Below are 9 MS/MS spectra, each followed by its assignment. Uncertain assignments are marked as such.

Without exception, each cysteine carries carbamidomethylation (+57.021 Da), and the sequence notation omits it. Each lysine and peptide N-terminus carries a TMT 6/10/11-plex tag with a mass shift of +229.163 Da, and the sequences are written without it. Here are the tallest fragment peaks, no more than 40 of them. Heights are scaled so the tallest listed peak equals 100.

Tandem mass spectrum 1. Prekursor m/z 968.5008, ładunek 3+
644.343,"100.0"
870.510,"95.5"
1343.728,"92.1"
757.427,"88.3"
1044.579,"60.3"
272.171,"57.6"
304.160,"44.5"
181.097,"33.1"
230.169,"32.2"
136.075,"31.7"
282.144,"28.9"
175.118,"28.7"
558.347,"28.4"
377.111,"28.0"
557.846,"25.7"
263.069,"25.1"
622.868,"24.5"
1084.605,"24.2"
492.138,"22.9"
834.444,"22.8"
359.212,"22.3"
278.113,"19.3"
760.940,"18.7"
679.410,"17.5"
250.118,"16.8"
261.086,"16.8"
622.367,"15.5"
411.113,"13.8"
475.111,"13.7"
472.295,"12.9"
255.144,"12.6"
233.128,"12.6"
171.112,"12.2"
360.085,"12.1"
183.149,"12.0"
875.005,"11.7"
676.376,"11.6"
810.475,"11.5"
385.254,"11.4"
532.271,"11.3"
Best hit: ELGDLLVDNM(+15.99)DVPTTPLSAYQIPR via the M+1 peak [moderate, 75%]; else ELGDLLVDN(+0.98)M(+15.99)DVPTTPLSAYQIPR [very low, 25%]
Either deamidation, or the instrument picked a heavier isotope.
Annotation under the best match:
644.343,"100.0" <b4>
870.510,"95.5" <b6>
1343.728,"92.1" <y12>
757.427,"88.3" <b5>
1044.579,"60.3" <y9>
272.171,"57.6" <y2>
304.160,"44.5" <n/a>
181.097,"33.1" <n/a>
230.169,"32.2" <intact tag>
136.075,"31.7" <Y immonium>
282.144,"28.9" <n/a>
175.118,"28.7" <y1>
558.347,"28.4" <n/a>
377.111,"28.0" <DNM(+15.99) internal>
557.846,"25.7" <n/a>
263.069,"25.1" <M(+15.99)D internal>
622.868,"24.5" <n/a>
1084.605,"24.2" <b8>
492.138,"22.9" <DNM(+15.99)D internal>
834.444,"22.8" <y7>
359.212,"22.3" <b1>
278.113,"19.3" <n/a>
760.940,"18.7" <n/a>
679.410,"17.5" <n/a>
250.118,"16.8" <n/a>
261.086,"16.8" <n/a>
622.367,"15.5" <n/a>
411.113,"13.8" <n/a>
475.111,"13.7" <n/a>
472.295,"12.9" <b2>
255.144,"12.6" <y2-NH3>
233.128,"12.6" <n/a>
171.112,"12.2" <LG internal>
360.085,"12.1" <n/a>
183.149,"12.0" <n/a>
875.005,"11.7" <n/a>
676.376,"11.6" <y5>
810.475,"11.5" <n/a>
385.254,"11.4" <y3>
532.271,"11.3" <PLSAY internal>

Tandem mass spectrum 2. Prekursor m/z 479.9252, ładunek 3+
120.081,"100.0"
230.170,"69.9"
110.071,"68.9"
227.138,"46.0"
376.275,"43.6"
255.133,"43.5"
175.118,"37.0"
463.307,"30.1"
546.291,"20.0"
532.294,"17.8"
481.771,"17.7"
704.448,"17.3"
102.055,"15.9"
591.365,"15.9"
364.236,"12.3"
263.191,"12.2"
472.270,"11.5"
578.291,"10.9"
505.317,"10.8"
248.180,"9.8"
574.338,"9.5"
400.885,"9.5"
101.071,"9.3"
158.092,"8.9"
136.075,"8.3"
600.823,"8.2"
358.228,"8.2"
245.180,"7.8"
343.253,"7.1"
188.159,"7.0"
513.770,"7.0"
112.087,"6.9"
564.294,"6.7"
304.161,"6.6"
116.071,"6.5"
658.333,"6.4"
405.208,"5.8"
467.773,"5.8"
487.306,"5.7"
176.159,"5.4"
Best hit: LRQEFETER via the M+1 peak [very low, 35%]
Annotation:
120.081,"100.0" <F immonium>
230.170,"69.9" <intact tag>
110.071,"68.9" <n/a>
227.138,"46.0" <n/a>
376.275,"43.6" <n/a>
255.133,"43.5" <n/a>
175.118,"37.0" <y1>
463.307,"30.1" <n/a>
546.291,"20.0" <n/a>
532.294,"17.8" <n/a>
481.771,"17.7" <n/a>
704.448,"17.3" <n/a>
102.055,"15.9" <E immonium>
591.365,"15.9" <n/a>
364.236,"12.3" <n/a>
263.191,"12.2" <n/a>
472.270,"11.5" <n/a>
578.291,"10.9" <n/a>
505.317,"10.8" <n/a>
248.180,"9.8" <n/a>
574.338,"9.5" <n/a>
400.885,"9.5" <n/a>
101.071,"9.3" <Q immonium>
158.092,"8.9" <y1-NH3>
136.075,"8.3" <n/a>
600.823,"8.2" <n/a>
358.228,"8.2" <n/a>
245.180,"7.8" <n/a>
343.253,"7.1" <b1>
188.159,"7.0" <n/a>
513.770,"7.0" <n/a>
112.087,"6.9" <R-NH3 immonium>
564.294,"6.7" <n/a>
304.161,"6.6" <y2>
116.071,"6.5" <n/a>
658.333,"6.4" <n/a>
405.208,"5.8" <y3>
467.773,"5.8" <n/a>
487.306,"5.7" <n/a>
176.159,"5.4" <n/a>

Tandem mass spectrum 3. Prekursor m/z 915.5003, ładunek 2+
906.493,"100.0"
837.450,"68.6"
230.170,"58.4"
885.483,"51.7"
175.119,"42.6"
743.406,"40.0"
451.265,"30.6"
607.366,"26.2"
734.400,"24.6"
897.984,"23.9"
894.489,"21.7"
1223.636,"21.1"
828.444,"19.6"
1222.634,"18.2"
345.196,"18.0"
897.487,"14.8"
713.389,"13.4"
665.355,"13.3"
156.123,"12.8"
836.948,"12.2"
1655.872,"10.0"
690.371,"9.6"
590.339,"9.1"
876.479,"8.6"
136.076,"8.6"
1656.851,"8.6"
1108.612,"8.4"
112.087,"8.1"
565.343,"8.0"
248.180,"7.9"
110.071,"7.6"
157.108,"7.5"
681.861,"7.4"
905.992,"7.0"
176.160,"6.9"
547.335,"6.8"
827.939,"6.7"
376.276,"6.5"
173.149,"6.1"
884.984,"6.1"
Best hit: DKFEEDRIYR via the M+1 peak [moderate, 70%]
Annotation:
906.493,"100.0" <precursor-NH3^2>
837.450,"68.6" <n/a>
230.170,"58.4" <intact tag>
885.483,"51.7" <n/a>
175.119,"42.6" <y1>
743.406,"40.0" <n/a>
451.265,"30.6" <y3>
607.366,"26.2" <y4>
734.400,"24.6" <n/a>
897.984,"23.9" <n/a>
894.489,"21.7" <n/a>
1223.636,"21.1" <b6+i>
828.444,"19.6" <b9^2+i>
1222.634,"18.2" <b6>
345.196,"18.0" <b1>
897.487,"14.8" <n/a>
713.389,"13.4" <n/a>
665.355,"13.3" <n/a>
156.123,"12.8" <n/a>
836.948,"12.2" <n/a>
1655.872,"10.0" <n/a>
690.371,"9.6" <n/a>
590.339,"9.1" <y4-NH3>
876.479,"8.6" <n/a>
136.076,"8.6" <Y immonium>
1656.851,"8.6" <n/a>
1108.612,"8.4" <n/a>
112.087,"8.1" <R-NH3 immonium>
565.343,"8.0" <n/a>
248.180,"7.9" <n/a>
110.071,"7.6" <n/a>
157.108,"7.5" <y1-H2O>
681.861,"7.4" <n/a>
905.992,"7.0" <precursor-H2O^2>
176.160,"6.9" <n/a>
547.335,"6.8" <n/a>
827.939,"6.7" <b9^2>
376.276,"6.5" <n/a>
173.149,"6.1" <n/a>
884.984,"6.1" <n/a>

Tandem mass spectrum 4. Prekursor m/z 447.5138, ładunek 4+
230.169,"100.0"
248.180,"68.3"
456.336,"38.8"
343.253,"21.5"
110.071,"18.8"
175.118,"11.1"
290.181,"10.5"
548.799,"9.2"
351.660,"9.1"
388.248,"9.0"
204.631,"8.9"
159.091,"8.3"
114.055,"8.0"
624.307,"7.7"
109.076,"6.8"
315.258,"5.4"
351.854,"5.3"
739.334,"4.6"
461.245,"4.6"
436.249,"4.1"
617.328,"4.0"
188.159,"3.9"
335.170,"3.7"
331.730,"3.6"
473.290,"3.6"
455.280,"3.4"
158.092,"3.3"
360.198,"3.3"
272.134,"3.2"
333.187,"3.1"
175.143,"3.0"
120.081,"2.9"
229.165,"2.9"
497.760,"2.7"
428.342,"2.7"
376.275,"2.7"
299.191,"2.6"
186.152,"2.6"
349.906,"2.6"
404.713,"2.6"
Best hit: LIPHKDYTANR via the M+1 peak [very high, 99%]
Annotation:
230.169,"100.0" <intact tag>
248.180,"68.3" <n/a>
456.336,"38.8" <b2>
343.253,"21.5" <b1>
110.071,"18.8" <H immonium>
175.118,"11.1" <y1>
290.181,"10.5" <n/a>
548.799,"9.2" <y7^2>
351.660,"9.1" <n/a>
388.248,"9.0" <b6^3>
204.631,"8.9" <n/a>
159.091,"8.3" <n/a>
114.055,"8.0" <n/a>
624.307,"7.7" <y5>
109.076,"6.8" <n/a>
315.258,"5.4" <a1>
351.854,"5.3" <n/a>
739.334,"4.6" <y6>
461.245,"4.6" <y4>
436.249,"4.1" <n/a>
617.328,"4.0" <y8^2>
188.159,"3.9" <n/a>
335.170,"3.7" <n/a>
331.730,"3.6" <n/a>
473.290,"3.6" <n/a>
455.280,"3.4" <n/a>
158.092,"3.3" <y1-NH3>
360.198,"3.3" <y3>
272.134,"3.2" <y2-NH3>
333.187,"3.1" <n/a>
175.143,"3.0" <n/a>
120.081,"2.9" <n/a>
229.165,"2.9" <n/a>
497.760,"2.7" <n/a>
428.342,"2.7" <a2>
376.275,"2.7" <n/a>
299.191,"2.6" <n/a>
186.152,"2.6" <n/a>
349.906,"2.6" <b5^3>
404.713,"2.6" <n/a>

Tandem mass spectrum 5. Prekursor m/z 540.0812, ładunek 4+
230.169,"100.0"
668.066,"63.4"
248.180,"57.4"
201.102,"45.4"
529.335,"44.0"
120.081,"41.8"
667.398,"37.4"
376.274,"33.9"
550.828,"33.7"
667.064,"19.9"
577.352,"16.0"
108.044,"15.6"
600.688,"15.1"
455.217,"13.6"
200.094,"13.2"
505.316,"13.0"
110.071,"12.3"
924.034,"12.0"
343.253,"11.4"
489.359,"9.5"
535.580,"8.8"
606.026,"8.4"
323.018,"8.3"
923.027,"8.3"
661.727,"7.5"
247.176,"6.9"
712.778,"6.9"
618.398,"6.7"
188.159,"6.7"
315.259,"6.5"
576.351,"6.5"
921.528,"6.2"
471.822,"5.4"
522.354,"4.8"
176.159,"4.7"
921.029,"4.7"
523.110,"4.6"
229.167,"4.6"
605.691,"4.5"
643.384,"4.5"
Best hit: unassigned

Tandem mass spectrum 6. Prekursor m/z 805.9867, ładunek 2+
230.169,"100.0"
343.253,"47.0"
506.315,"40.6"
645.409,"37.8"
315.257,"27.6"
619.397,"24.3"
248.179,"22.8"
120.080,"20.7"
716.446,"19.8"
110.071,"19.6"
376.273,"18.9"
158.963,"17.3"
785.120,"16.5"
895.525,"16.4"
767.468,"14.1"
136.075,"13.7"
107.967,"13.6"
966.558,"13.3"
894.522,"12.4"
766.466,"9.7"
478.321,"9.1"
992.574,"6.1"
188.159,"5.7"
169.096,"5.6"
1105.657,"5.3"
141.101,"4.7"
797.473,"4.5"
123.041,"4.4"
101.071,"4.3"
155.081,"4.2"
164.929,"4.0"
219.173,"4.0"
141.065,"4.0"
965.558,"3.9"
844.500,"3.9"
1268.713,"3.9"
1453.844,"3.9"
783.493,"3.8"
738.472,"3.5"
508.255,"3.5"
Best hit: LYLFQAPTAK via the M+1 peak [very high, 99%]
Annotation:
230.169,"100.0" <intact tag>
343.253,"47.0" <b1>
506.315,"40.6" <b2>
645.409,"37.8" <y4>
315.257,"27.6" <a1>
619.397,"24.3" <b3>
248.179,"22.8" <n/a>
120.080,"20.7" <F immonium>
716.446,"19.8" <y5>
110.071,"19.6" <n/a>
376.273,"18.9" <y1>
158.963,"17.3" <n/a>
785.120,"16.5" <n/a>
895.525,"16.4" <b5+i>
767.468,"14.1" <b4+i>
136.075,"13.7" <Y immonium>
107.967,"13.6" <n/a>
966.558,"13.3" <b6+i>
894.522,"12.4" <b5>
766.466,"9.7" <b4>
478.321,"9.1" <a2>
992.574,"6.1" <n/a>
188.159,"5.7" <n/a>
169.096,"5.6" <AP internal>
1105.657,"5.3" <n/a>
141.101,"4.7" <AP-CO internal>
797.473,"4.5" <n/a>
123.041,"4.4" <n/a>
101.071,"4.3" <Q immonium>
155.081,"4.2" <n/a>
164.929,"4.0" <n/a>
219.173,"4.0" <n/a>
141.065,"4.0" <n/a>
965.558,"3.9" <b6>
844.500,"3.9" <y6>
1268.713,"3.9" <n/a>
1453.844,"3.9" <n/a>
783.493,"3.8" <n/a>
738.472,"3.5" <a4>
508.255,"3.5" <n/a>

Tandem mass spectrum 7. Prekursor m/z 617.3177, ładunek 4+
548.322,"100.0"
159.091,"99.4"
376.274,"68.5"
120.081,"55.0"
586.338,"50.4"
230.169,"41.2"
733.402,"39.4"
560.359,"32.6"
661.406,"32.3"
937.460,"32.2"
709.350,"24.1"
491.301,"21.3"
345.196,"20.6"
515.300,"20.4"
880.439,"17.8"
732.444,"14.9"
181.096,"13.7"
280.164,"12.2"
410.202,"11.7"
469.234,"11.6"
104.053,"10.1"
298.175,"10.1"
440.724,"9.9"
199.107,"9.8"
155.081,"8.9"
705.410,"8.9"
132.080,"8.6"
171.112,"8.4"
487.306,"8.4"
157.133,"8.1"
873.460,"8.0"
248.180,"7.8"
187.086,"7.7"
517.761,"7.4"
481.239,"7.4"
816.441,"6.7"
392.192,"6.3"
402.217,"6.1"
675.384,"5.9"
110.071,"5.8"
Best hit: N(+0.98)GIAFM(+15.99)GPPSQAMWALGDK [very high, 99%]
Annotation:
548.322,"100.0" <y3>
159.091,"99.4" <W immonium>
376.274,"68.5" <y1>
120.081,"55.0" <F immonium>
586.338,"50.4" <b4>
230.169,"41.2" <intact tag>
733.402,"39.4" <b5>
560.359,"32.6" <n/a>
661.406,"32.3" <y4>
937.460,"32.2" <b7>
709.350,"24.1" <n/a>
491.301,"21.3" <y2>
345.196,"20.6" <b1>
515.300,"20.4" <b3>
880.439,"17.8" <b6>
732.444,"14.9" <y5>
181.096,"13.7" <n/a>
280.164,"12.2" <n/a>
410.202,"11.7" <PPSQ internal>
469.234,"11.6" <n/a>
104.053,"10.1" <M immonium>
298.175,"10.1" <n/a>
440.724,"9.9" <n/a>
199.107,"9.8" <n/a>
155.081,"8.9" <GP internal>
705.410,"8.9" <a5>
132.080,"8.6" <n/a>
171.112,"8.4" <GI internal>
487.306,"8.4" <a3>
157.133,"8.1" <n/a>
873.460,"8.0" <b7-CH4SO>
248.180,"7.8" <n/a>
187.086,"7.7" <n/a>
517.761,"7.4" <n/a>
481.239,"7.4" <PPSQA internal>
816.441,"6.7" <b6-CH4SO>
392.192,"6.3" <n/a>
402.217,"6.1" <b2>
675.384,"5.9" <n/a>
110.071,"5.8" <n/a>

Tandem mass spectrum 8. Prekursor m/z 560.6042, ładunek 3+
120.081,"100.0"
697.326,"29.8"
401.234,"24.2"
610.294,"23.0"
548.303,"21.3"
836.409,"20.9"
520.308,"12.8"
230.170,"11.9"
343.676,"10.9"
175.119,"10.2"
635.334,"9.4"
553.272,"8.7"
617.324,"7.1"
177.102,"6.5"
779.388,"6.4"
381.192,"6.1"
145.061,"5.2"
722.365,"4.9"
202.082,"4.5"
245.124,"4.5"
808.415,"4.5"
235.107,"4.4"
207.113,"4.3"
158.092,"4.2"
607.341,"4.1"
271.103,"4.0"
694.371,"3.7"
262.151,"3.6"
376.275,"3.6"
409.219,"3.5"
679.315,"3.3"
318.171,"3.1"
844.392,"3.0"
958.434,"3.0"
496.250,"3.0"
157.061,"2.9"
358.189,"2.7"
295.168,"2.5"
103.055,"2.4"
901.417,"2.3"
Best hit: GGGFSSGGFSGGSFSR [very high, 99%]
Annotation:
120.081,"100.0" <F immonium>
697.326,"29.8" <y7>
401.234,"24.2" <b3>
610.294,"23.0" <y6>
548.303,"21.3" <b4>
836.409,"20.9" <b8>
520.308,"12.8" <a4>
230.170,"11.9" <intact tag>
343.676,"10.9" <n/a>
175.119,"10.2" <y1>
635.334,"9.4" <b5>
553.272,"8.7" <y5>
617.324,"7.1" <b5-H2O>
177.102,"6.5" <n/a>
779.388,"6.4" <b7>
381.192,"6.1" <n/a>
145.061,"5.2" <SG internal>
722.365,"4.9" <b6>
202.082,"4.5" <SGG internal>
245.124,"4.5" <y2-NH3>
808.415,"4.5" <a8>
235.107,"4.4" <FS internal>
207.113,"4.3" <FS-CO internal>
158.092,"4.2" <y1-NH3>
607.341,"4.1" <a5>
271.103,"4.0" <n/a>
694.371,"3.7" <a6>
262.151,"3.6" <y2>
376.275,"3.6" <n/a>
409.219,"3.5" <y3>
679.315,"3.3" <y7-H2O>
318.171,"3.1" <n/a>
844.392,"3.0" <y8>
958.434,"3.0" <y10>
496.250,"3.0" <y4>
157.061,"2.9" <n/a>
358.189,"2.7" <n/a>
295.168,"2.5" <n/a>
103.055,"2.4" <n/a>
901.417,"2.3" <y9>

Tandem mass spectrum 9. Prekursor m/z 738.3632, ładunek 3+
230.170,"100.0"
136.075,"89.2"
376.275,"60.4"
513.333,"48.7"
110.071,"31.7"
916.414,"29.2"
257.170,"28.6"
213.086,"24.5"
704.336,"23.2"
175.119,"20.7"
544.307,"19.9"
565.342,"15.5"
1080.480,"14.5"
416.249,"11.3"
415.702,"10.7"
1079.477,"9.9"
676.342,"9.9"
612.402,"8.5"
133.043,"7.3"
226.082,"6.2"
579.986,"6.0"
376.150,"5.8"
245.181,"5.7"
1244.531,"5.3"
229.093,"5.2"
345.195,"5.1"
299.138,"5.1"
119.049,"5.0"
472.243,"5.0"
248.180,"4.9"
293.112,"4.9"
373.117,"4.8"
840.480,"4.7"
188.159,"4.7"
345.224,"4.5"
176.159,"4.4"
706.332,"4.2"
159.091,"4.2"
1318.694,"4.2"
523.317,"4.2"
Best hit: WQCPDYYENNVHK via the M+2 peak [very high, 99%]
Annotation:
230.170,"100.0" <intact tag>
136.075,"89.2" <Y immonium>
376.275,"60.4" <y1>
513.333,"48.7" <y2>
110.071,"31.7" <H immonium>
916.414,"29.2" <b5>
257.170,"28.6" <y2^2>
213.086,"24.5" <PD internal>
704.336,"23.2" <b3>
175.119,"20.7" <n/a>
544.307,"19.9" <b2>
565.342,"15.5" <n/a>
1080.480,"14.5" <b6+i>
416.249,"11.3" <b1>
415.702,"10.7" <n/a>
1079.477,"9.9" <b6>
676.342,"9.9" <a3>
612.402,"8.5" <y3>
133.043,"7.3" <C(cam) immonium>
226.082,"6.2" <n/a>
579.986,"6.0" <n/a>
376.150,"5.8" <PDY internal>
245.181,"5.7" <n/a>
1244.531,"5.3" <n/a>
229.093,"5.2" <NN internal>
345.195,"5.1" <n/a>
299.138,"5.1" <n/a>
119.049,"5.0" <n/a>
472.243,"5.0" <n/a>
248.180,"4.9" <n/a>
293.112,"4.9" <YE internal>
373.117,"4.8" <CPD internal>
840.480,"4.7" <y5>
188.159,"4.7" <n/a>
345.224,"4.5" <n/a>
176.159,"4.4" <n/a>
706.332,"4.2" <n/a>
159.091,"4.2" <W immonium>
1318.694,"4.2" <n/a>
523.317,"4.2" <n/a>

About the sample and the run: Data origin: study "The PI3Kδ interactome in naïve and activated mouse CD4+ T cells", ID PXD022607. The biological source of the sample is Mus musculus. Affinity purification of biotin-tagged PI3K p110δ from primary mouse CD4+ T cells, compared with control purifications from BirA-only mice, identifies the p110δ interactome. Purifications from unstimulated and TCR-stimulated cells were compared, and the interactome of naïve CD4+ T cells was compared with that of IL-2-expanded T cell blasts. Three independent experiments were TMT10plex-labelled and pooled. Experimental condition: material: CD4+ T cell blasts; extract: streptavidin affinity purification; mixed: p110δ-AviTag vs control pull-down, unstimulated vs TCR-stimulated. Protein cleavage by trypsin. Run on Q Exactive Plus, fragmented with HCD.